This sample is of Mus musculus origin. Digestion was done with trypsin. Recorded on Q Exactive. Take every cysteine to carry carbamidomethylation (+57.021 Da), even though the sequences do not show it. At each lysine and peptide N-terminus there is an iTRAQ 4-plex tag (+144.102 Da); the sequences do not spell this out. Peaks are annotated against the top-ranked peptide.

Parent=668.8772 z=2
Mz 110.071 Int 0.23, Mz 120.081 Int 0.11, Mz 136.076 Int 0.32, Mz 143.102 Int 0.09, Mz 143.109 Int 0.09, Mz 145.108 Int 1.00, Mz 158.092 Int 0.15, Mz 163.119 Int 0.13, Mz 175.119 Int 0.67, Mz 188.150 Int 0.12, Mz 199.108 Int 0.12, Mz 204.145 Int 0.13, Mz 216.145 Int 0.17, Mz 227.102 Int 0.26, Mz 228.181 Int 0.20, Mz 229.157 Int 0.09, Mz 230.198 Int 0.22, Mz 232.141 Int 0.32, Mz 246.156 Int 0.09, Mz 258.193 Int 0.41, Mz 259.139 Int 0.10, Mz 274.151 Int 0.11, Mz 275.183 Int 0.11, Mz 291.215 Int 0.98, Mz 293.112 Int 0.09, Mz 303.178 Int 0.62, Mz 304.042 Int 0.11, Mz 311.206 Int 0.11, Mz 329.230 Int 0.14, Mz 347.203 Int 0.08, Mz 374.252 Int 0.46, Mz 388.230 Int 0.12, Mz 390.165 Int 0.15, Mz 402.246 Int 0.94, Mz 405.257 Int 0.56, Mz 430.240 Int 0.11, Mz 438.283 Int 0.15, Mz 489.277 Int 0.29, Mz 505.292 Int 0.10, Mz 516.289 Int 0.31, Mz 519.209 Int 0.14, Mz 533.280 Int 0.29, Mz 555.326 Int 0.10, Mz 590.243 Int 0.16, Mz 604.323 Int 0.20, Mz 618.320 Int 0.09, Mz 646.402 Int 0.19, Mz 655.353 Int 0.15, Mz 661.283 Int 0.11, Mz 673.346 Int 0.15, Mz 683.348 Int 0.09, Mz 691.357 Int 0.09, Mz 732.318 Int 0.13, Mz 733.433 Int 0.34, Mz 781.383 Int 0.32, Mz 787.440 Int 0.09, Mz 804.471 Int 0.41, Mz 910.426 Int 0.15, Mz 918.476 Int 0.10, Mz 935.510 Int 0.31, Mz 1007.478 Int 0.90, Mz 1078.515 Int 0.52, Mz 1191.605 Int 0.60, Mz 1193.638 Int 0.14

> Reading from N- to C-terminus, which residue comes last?
Lysine (K).

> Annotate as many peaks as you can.
291.22 = y1 | 405.26 = y2 | 646.40 = y4 | 733.43 = y5 | 804.47 = y6 | 935.51 = y7 | 232.14 = b1 | 303.18 = b2 | 402.25 = b3 | 604.32 = b5 | 691.36 = b6 | 388.23 = y2-17 | 516.29 = y3-17 | 787.44 = y6-17 | 918.48 = y7-17 | 673.35 = b6-18 | 204.15 = a1 | 275.18 = a2 | 374.25 = a3 | 145.11 = tag ion

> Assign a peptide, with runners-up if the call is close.
SAVMASLQNK (high, 99%)

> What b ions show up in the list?
b1, b2, b3, b5 and b6.

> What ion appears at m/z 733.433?
Ion: y5. m/z: 733.433. Corresponds to the last 5 residues (SLQNK), charge 1+.

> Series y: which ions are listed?
y1, y2, y4, y5, y6 and y7.